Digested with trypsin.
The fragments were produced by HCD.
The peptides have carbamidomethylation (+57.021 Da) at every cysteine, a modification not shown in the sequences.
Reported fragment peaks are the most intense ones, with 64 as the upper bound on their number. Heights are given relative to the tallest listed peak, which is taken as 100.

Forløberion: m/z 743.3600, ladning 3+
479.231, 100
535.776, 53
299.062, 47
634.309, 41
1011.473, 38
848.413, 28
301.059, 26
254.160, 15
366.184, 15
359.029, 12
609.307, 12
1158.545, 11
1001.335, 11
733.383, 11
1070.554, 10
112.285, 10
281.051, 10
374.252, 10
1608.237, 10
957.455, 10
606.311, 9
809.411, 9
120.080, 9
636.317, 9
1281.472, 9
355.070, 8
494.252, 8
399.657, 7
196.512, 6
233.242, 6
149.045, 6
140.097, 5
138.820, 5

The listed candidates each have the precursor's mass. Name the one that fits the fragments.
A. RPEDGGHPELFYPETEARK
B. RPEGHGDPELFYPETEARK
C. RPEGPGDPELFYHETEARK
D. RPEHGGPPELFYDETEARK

D, sequence RPEHGGPPELFYDETEARK. Ion matches (b and y): 3 for A, 4 for B, 3 for C and 13 for D.

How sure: very high, 99%
Fragment ions: 120.080 (immonium F), 254.160 (b2+), 366.184 (b7++), 374.252 (y3+), 479.231 (b9++), 535.776 (b10++), 606.311 (a6+), 609.307 (b11++), 634.309 (b6+), 636.317 (y10++), 733.383 (y6+), 848.413 (y7+), 957.455 (b9+), 1011.473 (y8+), 1158.545 (y9+)